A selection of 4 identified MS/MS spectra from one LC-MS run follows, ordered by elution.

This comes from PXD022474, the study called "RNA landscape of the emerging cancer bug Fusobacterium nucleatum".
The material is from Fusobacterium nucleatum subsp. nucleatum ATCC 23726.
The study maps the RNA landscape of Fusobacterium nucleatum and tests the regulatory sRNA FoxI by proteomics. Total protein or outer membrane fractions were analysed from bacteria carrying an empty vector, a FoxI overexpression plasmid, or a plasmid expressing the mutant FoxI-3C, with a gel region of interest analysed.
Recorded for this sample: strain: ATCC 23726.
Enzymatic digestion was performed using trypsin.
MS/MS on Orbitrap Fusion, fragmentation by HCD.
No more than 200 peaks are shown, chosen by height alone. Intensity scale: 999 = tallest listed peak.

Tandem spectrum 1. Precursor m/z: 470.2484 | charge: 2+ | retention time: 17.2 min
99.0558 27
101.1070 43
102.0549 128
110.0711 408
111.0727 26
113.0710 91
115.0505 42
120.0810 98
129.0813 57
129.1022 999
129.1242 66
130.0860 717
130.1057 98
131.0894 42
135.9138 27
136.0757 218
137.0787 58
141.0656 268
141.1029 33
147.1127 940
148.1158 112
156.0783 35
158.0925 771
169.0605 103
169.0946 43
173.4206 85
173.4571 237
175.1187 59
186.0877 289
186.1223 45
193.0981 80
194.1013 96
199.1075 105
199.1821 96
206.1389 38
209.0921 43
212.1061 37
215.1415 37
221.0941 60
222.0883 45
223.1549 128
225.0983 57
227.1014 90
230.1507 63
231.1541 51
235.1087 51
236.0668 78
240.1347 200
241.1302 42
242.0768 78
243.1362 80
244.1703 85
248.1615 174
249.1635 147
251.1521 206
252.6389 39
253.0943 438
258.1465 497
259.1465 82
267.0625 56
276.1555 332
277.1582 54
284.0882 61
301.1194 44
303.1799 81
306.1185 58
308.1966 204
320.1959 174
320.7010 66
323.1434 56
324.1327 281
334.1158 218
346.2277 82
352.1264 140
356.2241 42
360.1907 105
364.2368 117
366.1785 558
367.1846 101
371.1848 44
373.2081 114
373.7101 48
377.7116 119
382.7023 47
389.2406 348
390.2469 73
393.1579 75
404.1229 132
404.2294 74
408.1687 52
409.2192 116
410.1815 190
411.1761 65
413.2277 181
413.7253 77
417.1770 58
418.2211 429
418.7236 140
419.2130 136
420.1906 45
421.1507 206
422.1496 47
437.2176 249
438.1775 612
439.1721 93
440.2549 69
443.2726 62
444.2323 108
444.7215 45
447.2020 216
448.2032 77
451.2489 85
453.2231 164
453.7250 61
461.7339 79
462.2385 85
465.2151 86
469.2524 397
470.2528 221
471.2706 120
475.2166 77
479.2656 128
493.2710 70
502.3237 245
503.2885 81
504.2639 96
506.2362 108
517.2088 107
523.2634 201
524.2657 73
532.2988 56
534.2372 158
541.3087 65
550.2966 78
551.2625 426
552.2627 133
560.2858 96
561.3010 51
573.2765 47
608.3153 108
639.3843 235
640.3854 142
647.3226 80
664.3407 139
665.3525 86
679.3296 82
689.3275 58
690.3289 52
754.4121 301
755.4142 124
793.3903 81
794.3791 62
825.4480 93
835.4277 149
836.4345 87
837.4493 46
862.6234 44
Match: NADHIIEK
Confidence: very high
Source protein: Serine--tRNA ligase (serS, Q8RH11); Species: Fusobacterium nucleatum; Order not fixed by the main ion series: none
Interpreted peaks: 147.1127: y1 +K | 276.1555: y2 +E | 389.2406: y3 +I | 502.3237: y4 +I | 639.3843: y5 +H | 320.1959: y5^2+ | 754.4121: y6 +D | 377.7116: y6^2+ | 825.4480: y7 +A | 413.2277: y7^2+ | 186.0877: b2 +NA | 301.1194: b3 +D | 438.1775: b4 +H | 551.2625: b5 +I | 664.3407: b6 +I | 793.3903: b7 +E | 129.1022: y1-18 | 130.0860: y1-17 | 258.1465: y2-18 | 404.2294: y7-18^2+ | 169.0605: b2-17 | 284.0882: b3-17 | 421.1507: b4-17 | 534.2372: b5-17 | 647.3226: b6-17 | 158.0925: a2 | 410.1815: a4 | 523.2634: a5 | 461.7339: precursor-17^2+ | 470.2528: precursor^2+ | 215.1415: int. IE-28 | 223.1549: int. HI-28 | 225.0983: int. DH-28 | 243.1362: int. IE | 251.1521: int. HI | 253.0943: int. DH | 324.1327: int. ADH | 364.2368: int. HII | 366.1785: int. DHI | 437.2176: int. ADHI | 479.2656: int. DHII | 101.1070: imm K | 102.0549: imm E | 110.0711: imm H | 111.0727: imm H isotope | 130.1057: y1-18 isotope | 131.0894: y1-17 isotope | 148.1158: y1 isotope | 277.1582: y2 isotope | 320.7010: y5^2+ isotope | 367.1846: int. DHI isotope | 390.2469: y3 isotope | 413.7253: y7^2+ isotope | 462.2385: precursor-17^2+ isotope | 524.2657: a5 isotope | 552.2627: b5 isotope | 640.3854: y5 isotope | 755.4142: y6 isotope

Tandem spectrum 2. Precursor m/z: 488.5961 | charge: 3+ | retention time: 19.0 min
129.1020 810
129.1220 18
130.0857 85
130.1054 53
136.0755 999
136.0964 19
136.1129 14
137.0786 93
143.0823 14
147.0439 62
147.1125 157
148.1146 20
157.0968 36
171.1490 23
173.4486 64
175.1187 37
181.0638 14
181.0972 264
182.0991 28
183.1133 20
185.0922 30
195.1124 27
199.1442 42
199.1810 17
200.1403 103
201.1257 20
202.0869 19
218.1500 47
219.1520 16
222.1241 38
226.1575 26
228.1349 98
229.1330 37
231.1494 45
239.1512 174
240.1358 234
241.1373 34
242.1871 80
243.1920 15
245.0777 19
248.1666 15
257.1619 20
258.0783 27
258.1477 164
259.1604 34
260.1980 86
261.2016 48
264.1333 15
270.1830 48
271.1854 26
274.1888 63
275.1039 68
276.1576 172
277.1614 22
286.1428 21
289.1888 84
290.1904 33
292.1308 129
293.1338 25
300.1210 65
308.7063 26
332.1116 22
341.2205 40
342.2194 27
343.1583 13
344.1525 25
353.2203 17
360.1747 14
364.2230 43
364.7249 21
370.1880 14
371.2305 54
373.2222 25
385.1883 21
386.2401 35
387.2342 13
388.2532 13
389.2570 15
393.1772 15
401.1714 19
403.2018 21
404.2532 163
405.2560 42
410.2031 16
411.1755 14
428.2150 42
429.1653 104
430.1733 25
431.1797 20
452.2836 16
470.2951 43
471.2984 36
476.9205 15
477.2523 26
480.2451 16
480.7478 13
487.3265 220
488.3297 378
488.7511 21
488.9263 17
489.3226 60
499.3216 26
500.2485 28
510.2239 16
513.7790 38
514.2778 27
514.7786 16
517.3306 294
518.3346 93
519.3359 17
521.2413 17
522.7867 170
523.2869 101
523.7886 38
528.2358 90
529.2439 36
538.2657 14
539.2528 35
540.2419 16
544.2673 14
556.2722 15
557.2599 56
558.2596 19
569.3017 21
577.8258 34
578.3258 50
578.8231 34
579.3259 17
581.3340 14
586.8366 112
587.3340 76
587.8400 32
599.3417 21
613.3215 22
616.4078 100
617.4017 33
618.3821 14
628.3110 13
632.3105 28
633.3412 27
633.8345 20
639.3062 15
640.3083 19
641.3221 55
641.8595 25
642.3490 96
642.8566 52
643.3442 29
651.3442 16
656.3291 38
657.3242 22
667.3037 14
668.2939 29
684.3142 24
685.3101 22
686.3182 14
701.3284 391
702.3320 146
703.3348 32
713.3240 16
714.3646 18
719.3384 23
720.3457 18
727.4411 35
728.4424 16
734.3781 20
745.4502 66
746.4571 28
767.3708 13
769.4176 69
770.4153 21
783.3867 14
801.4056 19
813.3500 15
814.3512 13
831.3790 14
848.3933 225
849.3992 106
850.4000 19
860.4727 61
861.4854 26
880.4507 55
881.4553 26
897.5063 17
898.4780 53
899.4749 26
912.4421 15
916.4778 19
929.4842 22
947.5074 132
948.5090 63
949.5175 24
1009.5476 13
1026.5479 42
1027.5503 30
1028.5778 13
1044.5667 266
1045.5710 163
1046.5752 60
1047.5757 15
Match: YQKPSDEVLKEK
Confidence: very high
Source protein: Multifunctional fusion protein (msrB, D5RDT2); Species: Fusobacterium nucleatum; Order not fixed by the main ion series: Y1-Q2
Interpreted peaks: 147.1125: y1 +K | 276.1576: y2 +E | 404.2532: y3 +K | 517.3306: y4 +L | 616.4078: y5 +V | 308.7063: y5^2+ | 745.4502: y6 +E | 373.2222: y6^2+ | 860.4727: y7 +D | 947.5074: y8 +S | 1044.5667: y9 +P | 522.7867: y9^2+ | 586.8366: y10^2+ +K | 292.1308: b2 +YQ | 719.3384: b6 | 360.1747: b6^2+ | 848.3933: b7 +E | 129.1020: y1-18 | 130.0857: y1-17 | 258.1477: y2-18 | 386.2401: y3-18 | 499.3216: y4-18 | 727.4411: y6-18 | 364.2230: y6-18^2+ | 929.4842: y8-18 | 1026.5479: y9-18 | 513.7790: y9-18^2+ | 577.8258: y10-18^2+ | 578.3258: y10-17^2+ | 641.8595: y11-18^2+ | 642.3490: y11-17^2+ | 275.1039: b2-17 | 403.2018: b3-17 | 500.2485: b4-17 | 701.3284: b6-18 | 264.1333: a2 | 157.0968: int. PS-28 | 185.0922: int. PS | 226.1575: int. KP | 242.1871: int. LK | 245.0777: int. DE | 257.1619: int. QK | 300.1210: int. PSD | 332.1116: int. SDE | 353.2203: int. LKE-18 | 371.2305: int. LKE | 428.2150: int. KPSD | 429.1653: int. PSDE | 431.1797: int. SDEV | 528.2358: int. PSDEV | 641.3221: int. PSDEVL | 136.0755: imm Y | 130.1054: y1-18 isotope | 137.0786: imm Y isotope | 148.1146: y1 isotope | 243.1920: int. LK isotope | 277.1614: y2 isotope | 293.1338: b2 isotope | 364.7249: y6-18^2+ isotope | 405.2560: y3 isotope | 514.2778: y9-18^2+ isotope | 514.7786: y9-18^2+ 2nd isotope | 518.3346: y4 isotope | 519.3359: y4 2nd isotope | 523.2869: y9^2+ isotope | 523.7886: y9^2+ 2nd isotope | 529.2439: int. PSDEV isotope | 578.8231: y10-17^2+ isotope | 579.3259: y10-17^2+ 2nd isotope | 587.3340: y10^2+ isotope | 587.8400: y10^2+ 2nd isotope | 642.8566: y11-17^2+ isotope | 702.3320: b6-18 isotope | 703.3348: b6-18 2nd isotope | 720.3457: b6 isotope | 728.4424: y6-18 isotope | 746.4571: y6 isotope | 849.3992: b7 isotope | 850.4000: b7 2nd isotope | 948.5090: y8 isotope | 949.5175: y8 2nd isotope | 1027.5503: y9-18 isotope | 1045.5710: y9 isotope | 1046.5752: y9 2nd isotope | 1047.5757: y9 3rd isotope

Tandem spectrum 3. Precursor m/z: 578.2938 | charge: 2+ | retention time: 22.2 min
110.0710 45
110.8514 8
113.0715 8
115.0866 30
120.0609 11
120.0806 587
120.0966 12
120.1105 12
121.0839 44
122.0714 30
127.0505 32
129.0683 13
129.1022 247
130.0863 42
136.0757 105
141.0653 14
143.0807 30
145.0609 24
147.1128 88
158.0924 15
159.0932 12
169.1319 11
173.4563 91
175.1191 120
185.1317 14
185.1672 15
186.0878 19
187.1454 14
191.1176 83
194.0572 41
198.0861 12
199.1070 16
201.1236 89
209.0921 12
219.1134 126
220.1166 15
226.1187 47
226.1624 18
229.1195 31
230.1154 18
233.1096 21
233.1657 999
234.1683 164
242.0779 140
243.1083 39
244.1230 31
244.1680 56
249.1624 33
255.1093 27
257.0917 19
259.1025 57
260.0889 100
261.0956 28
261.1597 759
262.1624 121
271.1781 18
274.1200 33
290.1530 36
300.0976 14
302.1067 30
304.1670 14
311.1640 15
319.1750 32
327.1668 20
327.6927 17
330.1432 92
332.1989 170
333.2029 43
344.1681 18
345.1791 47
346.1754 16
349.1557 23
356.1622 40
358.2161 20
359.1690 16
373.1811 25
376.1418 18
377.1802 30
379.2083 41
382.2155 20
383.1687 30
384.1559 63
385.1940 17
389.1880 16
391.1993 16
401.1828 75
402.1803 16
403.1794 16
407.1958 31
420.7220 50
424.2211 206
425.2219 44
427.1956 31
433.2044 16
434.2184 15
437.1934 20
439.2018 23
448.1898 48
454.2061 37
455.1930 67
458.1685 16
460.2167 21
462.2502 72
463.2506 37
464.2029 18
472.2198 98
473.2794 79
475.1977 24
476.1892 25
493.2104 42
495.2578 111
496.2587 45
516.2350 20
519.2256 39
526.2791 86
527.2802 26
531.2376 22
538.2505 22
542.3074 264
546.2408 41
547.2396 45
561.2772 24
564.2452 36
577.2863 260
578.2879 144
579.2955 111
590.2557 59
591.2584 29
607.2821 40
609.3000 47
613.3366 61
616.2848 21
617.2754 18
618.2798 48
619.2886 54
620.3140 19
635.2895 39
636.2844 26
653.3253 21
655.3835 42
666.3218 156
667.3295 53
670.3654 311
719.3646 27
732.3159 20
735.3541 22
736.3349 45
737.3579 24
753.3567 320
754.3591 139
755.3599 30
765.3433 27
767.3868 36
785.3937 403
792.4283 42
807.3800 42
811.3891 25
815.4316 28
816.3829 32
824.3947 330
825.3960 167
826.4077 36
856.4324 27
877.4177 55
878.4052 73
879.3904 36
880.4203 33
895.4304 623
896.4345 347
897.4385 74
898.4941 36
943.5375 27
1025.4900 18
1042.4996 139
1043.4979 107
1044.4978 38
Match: IFAASGNAYNK
Confidence: very high
Source protein: Phosphoribosylamine--glycine ligase (purD, Q8REV7); Species: Fusobacterium nucleatum; Order not fixed by the main ion series: none
Interpreted peaks: 147.1128: y1 +K | 424.2211: y3 +YN | 495.2578: y4 +A | 609.3000: y5 +N | 666.3218: y6 +G | 753.3567: y7 +S | 377.1802: y7^2+ | 824.3947: y8 +A | 1042.4996: y10 +FA | 261.1597: b2 +IF | 332.1989: b3 +A | 895.4304: b9 | 129.1022: y1-18 | 130.0863: y1-17 | 407.1958: y3-17 | 735.3541: y7-18 | 736.3349: y7-17 | 877.4177: b9-18 | 878.4052: b9-17 | 233.1657: a2 | 115.0866: int. AA-28 | 127.0505: int. SG-18 | 143.0807: int. AA | 145.0609: int. SG | 158.0924: int. NA-28 | 186.0878: int. NA | 191.1176: int. FA-28 | 219.1134: int. FA | 230.1154: int. AAS | 243.1083: int. GNA | 259.1025: int. SGN | 290.1530: int. FAA | 330.1432: int. ASGN | 120.0806: imm F | 136.0757: imm Y | 121.0839: imm F isotope | 220.1166: int. FA isotope | 234.1683: a2 isotope | 262.1624: b2 isotope | 333.2029: b3 isotope | 425.2219: y3 isotope | 496.2587: y4 isotope | 667.3295: y6 isotope | 754.3591: y7 isotope | 755.3599: y7 2nd isotope | 825.3960: y8 isotope | 896.4345: b9 isotope | 897.4385: b9 2nd isotope | 1043.4979: y10 isotope | 1044.4978: y10 2nd isotope

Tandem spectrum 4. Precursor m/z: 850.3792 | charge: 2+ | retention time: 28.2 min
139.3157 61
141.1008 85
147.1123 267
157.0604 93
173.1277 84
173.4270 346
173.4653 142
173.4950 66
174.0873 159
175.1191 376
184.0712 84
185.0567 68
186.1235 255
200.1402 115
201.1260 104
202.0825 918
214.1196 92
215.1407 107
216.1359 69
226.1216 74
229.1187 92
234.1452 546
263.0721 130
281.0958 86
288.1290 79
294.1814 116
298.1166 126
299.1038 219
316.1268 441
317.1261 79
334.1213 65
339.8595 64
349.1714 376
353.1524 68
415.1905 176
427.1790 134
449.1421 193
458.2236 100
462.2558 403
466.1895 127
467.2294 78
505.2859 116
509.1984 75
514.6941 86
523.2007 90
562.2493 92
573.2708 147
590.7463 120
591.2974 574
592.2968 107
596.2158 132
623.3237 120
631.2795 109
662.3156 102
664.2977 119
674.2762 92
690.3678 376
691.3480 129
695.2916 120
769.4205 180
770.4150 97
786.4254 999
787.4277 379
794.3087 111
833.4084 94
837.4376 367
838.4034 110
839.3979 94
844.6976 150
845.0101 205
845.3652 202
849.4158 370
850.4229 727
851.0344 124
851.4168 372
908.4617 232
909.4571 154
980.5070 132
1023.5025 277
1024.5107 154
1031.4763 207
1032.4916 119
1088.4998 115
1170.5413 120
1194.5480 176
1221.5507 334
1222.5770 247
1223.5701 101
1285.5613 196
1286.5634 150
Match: NSNVDM[Oxidation]DAFVELDSK
Confidence: very high
Source protein: Serine--tRNA ligase (serS, Q8RH11); Species: Fusobacterium nucleatum; Order not fixed by the main ion series: N1-S2
Interpreted peaks: 147.1123: y1 +K | 234.1452: y2 +S | 349.1714: y3 +D | 462.2558: y4 +L | 591.2974: y5 +E | 690.3678: y6 +V | 837.4376: y7 +F | 908.4617: y8 +A | 1023.5025: y9 +D | 1170.5413: y10 +M[Oxidation] | 1285.5613: y11 +D | 202.0825: b2 +NS | 316.1268: b3 +N | 415.1905: b4 +V | 216.1359: y2-18 | 184.0712: b2-18 | 185.0567: b2-17 | 298.1166: b3-18 | 299.1038: b3-17 | 174.0873: a2 | 288.1290: a3 | 186.1235: int. NV-28 | 214.1196: int. NV | 229.1187: int. VE | 263.0721: int. DM[Oxidation] | 592.2968: y5 isotope | 909.4571: y8 isotope | 1024.5107: y9 isotope | 1286.5634: y11 isotope